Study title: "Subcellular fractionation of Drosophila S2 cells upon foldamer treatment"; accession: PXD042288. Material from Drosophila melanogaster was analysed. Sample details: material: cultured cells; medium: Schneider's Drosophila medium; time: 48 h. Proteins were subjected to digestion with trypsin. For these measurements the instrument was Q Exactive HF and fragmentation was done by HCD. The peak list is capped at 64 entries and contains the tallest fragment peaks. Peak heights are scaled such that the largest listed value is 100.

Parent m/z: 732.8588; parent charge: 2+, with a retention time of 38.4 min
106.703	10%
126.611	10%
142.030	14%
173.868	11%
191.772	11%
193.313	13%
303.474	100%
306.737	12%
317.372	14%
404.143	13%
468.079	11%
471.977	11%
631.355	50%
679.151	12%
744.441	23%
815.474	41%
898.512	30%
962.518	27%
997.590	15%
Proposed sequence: NSSDVM[+15.9949]AIGLNATR
Confidence in the match: 0.90
Modified residues: oxidation on M6
Chemical formula: C58H101N19O23S
Calculated monoisotopic mass: 1463.7038 Da
Mass error: -0.5 ppm
Share of listed intensity explained: 46%
Backbone bonds with an ion: 5 of 13
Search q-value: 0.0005
Residues whose order the peaks leave open: N1-D4, G9-R14
Fragment matches: 631.36 y6, 744.44 y7, 815.47 y8, 962.52 y9, 404.14 b4, 898.51 y9-CH4SO, 997.59 y10-CH4SO